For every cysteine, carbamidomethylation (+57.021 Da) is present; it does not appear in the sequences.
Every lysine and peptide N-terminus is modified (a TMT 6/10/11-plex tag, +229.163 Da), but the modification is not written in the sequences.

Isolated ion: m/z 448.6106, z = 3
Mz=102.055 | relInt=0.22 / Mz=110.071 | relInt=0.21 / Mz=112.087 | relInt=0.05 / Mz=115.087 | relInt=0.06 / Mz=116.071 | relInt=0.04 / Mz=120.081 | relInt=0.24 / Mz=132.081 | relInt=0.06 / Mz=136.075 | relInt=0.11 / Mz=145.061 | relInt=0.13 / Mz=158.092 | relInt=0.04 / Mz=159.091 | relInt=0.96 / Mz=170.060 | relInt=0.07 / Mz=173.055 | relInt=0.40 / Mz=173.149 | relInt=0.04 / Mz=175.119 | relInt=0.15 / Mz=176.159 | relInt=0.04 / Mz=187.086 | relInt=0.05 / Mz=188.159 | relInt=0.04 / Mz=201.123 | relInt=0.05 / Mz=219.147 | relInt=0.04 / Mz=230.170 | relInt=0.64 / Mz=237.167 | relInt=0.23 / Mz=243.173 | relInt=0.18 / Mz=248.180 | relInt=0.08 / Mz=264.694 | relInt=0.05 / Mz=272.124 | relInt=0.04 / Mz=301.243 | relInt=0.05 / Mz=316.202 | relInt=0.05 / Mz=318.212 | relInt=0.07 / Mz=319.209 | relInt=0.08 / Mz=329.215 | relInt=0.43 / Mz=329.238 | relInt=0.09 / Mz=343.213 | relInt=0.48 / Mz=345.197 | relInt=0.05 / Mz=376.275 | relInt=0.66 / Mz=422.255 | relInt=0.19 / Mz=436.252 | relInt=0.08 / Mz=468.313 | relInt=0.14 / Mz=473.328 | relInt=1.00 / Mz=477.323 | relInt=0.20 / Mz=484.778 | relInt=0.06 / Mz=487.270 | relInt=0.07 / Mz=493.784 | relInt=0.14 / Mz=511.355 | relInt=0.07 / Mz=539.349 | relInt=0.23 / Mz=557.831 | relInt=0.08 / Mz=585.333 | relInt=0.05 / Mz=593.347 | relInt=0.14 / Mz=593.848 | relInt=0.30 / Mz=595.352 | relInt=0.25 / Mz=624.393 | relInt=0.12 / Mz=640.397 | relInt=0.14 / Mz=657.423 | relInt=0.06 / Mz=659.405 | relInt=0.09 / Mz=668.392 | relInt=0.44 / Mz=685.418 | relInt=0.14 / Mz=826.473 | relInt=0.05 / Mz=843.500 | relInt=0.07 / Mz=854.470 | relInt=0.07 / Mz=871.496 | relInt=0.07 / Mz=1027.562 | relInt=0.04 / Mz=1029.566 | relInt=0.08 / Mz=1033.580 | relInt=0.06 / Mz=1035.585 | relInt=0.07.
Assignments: [(102.055, "imm E"), (112.087, "imm R-NH3"), (159.091, "imm W"), (230.170, "intact tag"), (237.167, "y2++"), (243.173, "b2++"), (301.243, "a1"), (329.238, "b1"), (343.213, "b4++"), (376.275, "y1"), (436.252, "b5++"), (468.313, "b2-NH3"), (473.328, "y2"), (484.778, "b6++"), (539.349, "b3-NH3"), (657.423, "a4"), (659.405, "y3"), (668.392, "b4-NH3"), (685.418, "b4"), (843.500, "a5"), (854.470, "b5-NH3"), (871.496, "b5")]
Putative IDs:
#1 VRAEWPK, 99%
PTMs: only the fixed ones; Elemental formula: C57[13C]8H104N14[15N]2O14; Calculated mass: 1342.8127 Da; Precursor mass error: -2.0 ppm; Explained intensity: 56%; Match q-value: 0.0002; From protein: Epidermal growth factor receptor kinase substrate 8 (Eps8, Q08509); Protein positions: 416-422; Organism: Mus musculus; Residues the ladder does not order: A3-E4

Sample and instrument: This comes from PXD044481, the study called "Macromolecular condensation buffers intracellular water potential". The biological source of the sample is Mus musculus. Sample conditions: material: primary lung fibroblasts; tmt channels: control, hypoosmotic, hyperosmotic, low temperature, high temperature (duplicates) mixed in one run. The digestion used trypsin. Acquisition details: instrument Q Exactive, fragmentation HCD.